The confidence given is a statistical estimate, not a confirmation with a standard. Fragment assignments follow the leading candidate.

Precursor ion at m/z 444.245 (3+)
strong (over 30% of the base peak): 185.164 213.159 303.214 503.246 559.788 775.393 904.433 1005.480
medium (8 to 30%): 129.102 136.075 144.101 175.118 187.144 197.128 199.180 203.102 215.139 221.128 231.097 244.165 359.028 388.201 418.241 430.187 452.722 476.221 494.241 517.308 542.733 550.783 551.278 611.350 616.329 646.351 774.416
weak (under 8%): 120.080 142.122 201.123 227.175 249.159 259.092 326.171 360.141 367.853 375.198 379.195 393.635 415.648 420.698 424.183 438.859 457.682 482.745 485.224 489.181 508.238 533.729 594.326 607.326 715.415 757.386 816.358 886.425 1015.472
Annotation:
  175.118 y1
  185.164 a2
  187.144 int(LT-CO)
  197.128 int(LT-H2O)
  199.180 int(LL-CO)
  203.102 int(TE-CO)
  213.159 b2
  215.139 int(LT)
  227.175 int(LL)
  231.097 int(TE)
  259.092 int(EE)
  303.214 y2
  360.141 int(TEE)
  379.195 y6-H2O 2+
  388.201 y6 2+
  418.241 y3
  452.722 y7 2+
  489.181 int(TEEE)
  494.241 y8-H2O 2+
  503.246 y8 2+
  517.308 y4
  550.783 y9-H2O 2+
  551.278 y9-NH3 2+
  559.788 y9 2+
  607.326 y10-H2O 2+
  616.329 y10 2+
  646.351 y5
  757.386 y6-H2O
  775.393 y6
  886.425 y7-H2O
  904.433 y7
  1005.480 y8
Proposed peptide: VLLTEEEVDKR
Assignment confidence: very strong, 99%
Elemental formula: C57H99N15O21; Intensity explained: 78%; Residues whose order the peaks leave open: none

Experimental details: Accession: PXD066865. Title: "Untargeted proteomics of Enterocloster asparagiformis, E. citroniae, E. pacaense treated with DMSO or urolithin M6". Anaerobic cultures treated 4 h with 50 µM urolithin M6 or DMSO; cells pelleted, PBS-washed, sonicated in Tris/NaCl lysis buffer with protease inhibitors; soluble proteins analysed by untargeted LC-MS/MS on an Orbitrap Fusion. Conditions of this sample: material: cell lysate; treatment: vehicle (DMSO); time: 4 h. Digestion was done with trypsin. Recorded on Orbitrap Fusion.